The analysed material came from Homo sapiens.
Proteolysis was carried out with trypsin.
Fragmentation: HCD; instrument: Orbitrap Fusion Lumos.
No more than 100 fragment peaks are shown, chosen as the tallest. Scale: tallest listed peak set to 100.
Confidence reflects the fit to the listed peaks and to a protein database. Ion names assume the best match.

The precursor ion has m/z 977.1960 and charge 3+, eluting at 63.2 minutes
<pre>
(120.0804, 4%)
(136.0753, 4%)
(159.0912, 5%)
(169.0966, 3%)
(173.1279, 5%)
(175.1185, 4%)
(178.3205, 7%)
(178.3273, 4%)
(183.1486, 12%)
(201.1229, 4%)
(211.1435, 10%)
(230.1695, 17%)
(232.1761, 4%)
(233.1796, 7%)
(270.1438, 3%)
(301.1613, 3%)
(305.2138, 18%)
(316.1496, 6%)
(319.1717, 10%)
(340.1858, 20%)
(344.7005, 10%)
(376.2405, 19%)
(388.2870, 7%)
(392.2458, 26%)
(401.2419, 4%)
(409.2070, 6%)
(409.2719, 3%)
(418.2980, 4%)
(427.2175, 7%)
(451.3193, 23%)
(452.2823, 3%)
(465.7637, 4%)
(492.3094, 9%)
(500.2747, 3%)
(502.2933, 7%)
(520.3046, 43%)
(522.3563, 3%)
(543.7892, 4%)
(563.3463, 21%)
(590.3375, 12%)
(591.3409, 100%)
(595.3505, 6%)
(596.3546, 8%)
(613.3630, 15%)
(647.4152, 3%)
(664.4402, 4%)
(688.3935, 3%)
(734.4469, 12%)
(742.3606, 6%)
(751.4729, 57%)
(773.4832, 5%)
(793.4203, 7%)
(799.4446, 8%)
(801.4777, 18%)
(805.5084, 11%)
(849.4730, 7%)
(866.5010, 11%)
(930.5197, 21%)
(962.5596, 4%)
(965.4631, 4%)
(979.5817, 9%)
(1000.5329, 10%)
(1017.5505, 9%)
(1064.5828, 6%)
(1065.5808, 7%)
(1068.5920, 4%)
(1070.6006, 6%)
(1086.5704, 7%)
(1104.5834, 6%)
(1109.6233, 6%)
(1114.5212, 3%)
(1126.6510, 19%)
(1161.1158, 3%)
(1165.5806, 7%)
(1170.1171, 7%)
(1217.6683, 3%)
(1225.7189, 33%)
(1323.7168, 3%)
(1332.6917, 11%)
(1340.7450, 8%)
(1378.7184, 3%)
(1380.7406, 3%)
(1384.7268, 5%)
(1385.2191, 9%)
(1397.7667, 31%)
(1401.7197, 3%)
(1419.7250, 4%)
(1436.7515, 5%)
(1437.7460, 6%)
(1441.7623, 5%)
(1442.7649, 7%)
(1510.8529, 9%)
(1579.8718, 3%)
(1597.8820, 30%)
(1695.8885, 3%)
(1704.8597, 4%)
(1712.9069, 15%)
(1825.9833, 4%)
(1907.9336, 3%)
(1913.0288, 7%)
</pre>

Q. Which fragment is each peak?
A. immonium F = 120.0804, internal-AP = 169.0966, internal-SL-CO = 173.1279, internal-PL-CO = 183.1486, internal-SL = 201.1229, internal-PL = 211.1435, internal-SGR = 301.1613, tag ion = 305.2138, internal-SLD = 316.1496, internal-PLE = 340.1858, y4^2 = 376.2405, b1 = 392.2458, internal-PLES = 427.2175, y1 = 451.3193, a2 = 492.3094, b2-H2O = 502.2933, b2 = 520.3046, a3 = 563.3463, b3 = 591.3409, y8^2 = 613.3630, y3-NH3 = 647.4152, y3 = 664.4402, b4 = 688.3935, y4-NH3 = 734.4469, y4 = 751.4729, a5 = 773.4832, y12^2 = 799.4446, b5 = 801.4777, y5-NH3 = 849.4730, y5 = 866.5010, b6 = 930.5197, y6-NH3 = 962.5596, y6 = 979.5817, y16^2 = 1000.5329, b7 = 1017.5505, b8-H2O = 1086.5704, b8 = 1104.5834, y7-NH3 = 1109.6233, y7 = 1126.6510, y19-H2O^2 = 1161.1158, y19^2 = 1170.1171, b9 = 1217.6683, y8 = 1225.7189, y9-NH3 = 1323.7168, b10 = 1332.6917, y9 = 1340.7450, y10-NH3 = 1380.7406, y10 = 1397.7667, b11-H2O = 1401.7197, b11 = 1419.7250, y11 = 1510.8529, y12-H2O = 1579.8718, y12 = 1597.8820, y13-NH3 = 1695.8885, b14 = 1704.8597, y13 = 1712.9069, y14 = 1825.9833, y15 = 1913.0288

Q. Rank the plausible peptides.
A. [TMTpro]-SQAPLESSLDSLGDVFLDSGRK[TMTpro]
Confidence in the match: secure, 99%
Alternative assignments: none in contention

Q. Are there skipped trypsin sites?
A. Count: 1. Location: after R21.

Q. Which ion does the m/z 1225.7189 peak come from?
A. The ion observed at m/z 1225.7189 is y8. It represents the last 8 residues (VFLDSGRK), charge 1+.

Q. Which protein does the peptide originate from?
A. Nuclear mitotic apparatus protein 1 (NUMA1, Q14980), residues 1782 to 1803.

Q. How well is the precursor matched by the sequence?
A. The computed m/z is 977.1969; the error is therefore -1.0 ppm.